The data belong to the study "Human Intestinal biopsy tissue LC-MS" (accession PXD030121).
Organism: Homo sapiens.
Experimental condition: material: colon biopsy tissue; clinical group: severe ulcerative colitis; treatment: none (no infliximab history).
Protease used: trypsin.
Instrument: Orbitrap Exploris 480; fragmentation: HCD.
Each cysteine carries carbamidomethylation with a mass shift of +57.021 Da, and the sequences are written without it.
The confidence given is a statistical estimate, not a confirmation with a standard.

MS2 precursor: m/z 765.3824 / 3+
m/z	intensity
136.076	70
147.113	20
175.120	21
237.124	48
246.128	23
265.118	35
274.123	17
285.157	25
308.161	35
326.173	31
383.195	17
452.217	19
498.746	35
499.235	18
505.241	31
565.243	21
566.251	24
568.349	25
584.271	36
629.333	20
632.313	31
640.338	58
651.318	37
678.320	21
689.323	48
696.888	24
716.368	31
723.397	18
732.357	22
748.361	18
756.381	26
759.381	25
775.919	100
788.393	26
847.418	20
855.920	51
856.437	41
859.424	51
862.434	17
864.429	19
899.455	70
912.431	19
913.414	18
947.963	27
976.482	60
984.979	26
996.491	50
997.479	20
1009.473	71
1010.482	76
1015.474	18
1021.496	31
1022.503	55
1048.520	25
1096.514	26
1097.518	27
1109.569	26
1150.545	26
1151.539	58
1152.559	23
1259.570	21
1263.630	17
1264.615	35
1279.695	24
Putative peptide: [Gln->pyro-Glu]-QTIGNSCGTIGLIHAVANNQDK (99%)
Modifications: cyclisation to pyroglutamate on the N-terminus | Formula: C95H156N30O34S | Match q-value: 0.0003 | From protein: Ubiquitin carboxyl-terminal hydrolase isozyme L1 (UCHL1, P09936) | Position in protein: 84-105 | Organism: Homo sapiens | Residues whose order the peaks leave open: Q1-I3, G8-T9, G11-L12, A17-D21
Explained peaks: 775.919 is y15^2; 899.455 is y17^2; 976.482 is y19-17^2; 640.338 is y12^2; 855.920 is y16^2; 859.424 is y8; 996.491 is y9; 689.323 is y6; 584.271 is b6; 498.746 is y9^2; 308.161 is b3-18; 326.173 is b3; 947.963 is y18-17^2; 788.393 is y7; 1109.569 is y10; 984.979 is y19^2; 285.157 is int. IGN; 759.381 is precursor-18^3; 566.251 is b6-18; 696.888 is y13^2; 1279.695 is y12; 847.418 is y16-17^2; 147.113 is y1; 383.195 is b4